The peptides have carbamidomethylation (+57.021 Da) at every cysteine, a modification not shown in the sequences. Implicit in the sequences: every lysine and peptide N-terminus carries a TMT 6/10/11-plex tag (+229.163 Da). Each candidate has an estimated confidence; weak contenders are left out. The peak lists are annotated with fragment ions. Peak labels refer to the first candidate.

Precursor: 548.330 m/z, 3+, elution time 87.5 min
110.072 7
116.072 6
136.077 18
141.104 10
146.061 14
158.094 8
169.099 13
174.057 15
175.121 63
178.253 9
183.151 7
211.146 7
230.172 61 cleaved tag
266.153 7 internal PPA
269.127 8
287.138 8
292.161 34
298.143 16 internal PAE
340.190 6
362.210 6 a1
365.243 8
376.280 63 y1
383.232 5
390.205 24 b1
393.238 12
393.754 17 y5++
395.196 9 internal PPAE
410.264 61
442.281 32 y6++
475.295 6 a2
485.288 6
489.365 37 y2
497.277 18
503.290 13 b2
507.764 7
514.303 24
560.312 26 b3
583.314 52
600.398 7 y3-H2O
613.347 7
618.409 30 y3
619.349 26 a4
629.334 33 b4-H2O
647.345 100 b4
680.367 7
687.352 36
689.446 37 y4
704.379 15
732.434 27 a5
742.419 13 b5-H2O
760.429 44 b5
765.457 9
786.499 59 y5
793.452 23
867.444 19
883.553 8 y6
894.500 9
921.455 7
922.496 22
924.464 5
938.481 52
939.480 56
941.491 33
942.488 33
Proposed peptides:
- CIGSLPPAEIK, near certain
Modifications: only the fixed ones
Elemental formula: C68[13C]8H129N15[15N]2O20S
Explained intensity: 48%
Bonds covered: 10 of 10
From protein: Abortive phage infection protein C-terminal domain-containing protein (Dhaf_2826, B8FXD1)
Residues: 224-234
Organism: Desulfitobacterium hafniense
Order taken from the database: none

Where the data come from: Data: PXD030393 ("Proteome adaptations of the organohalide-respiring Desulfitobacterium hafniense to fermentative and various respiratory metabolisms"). Biological source: Desulfitobacterium hafniense DCB-2. Conditions of this sample: strain: DCB-2; material: cells; extract: OFF-Gel peptide fraction; fraction: 07. Peptides were generated by digestion with trypsin. Precursors were fragmented using HCD; instrument: Orbitrap Fusion Lumos.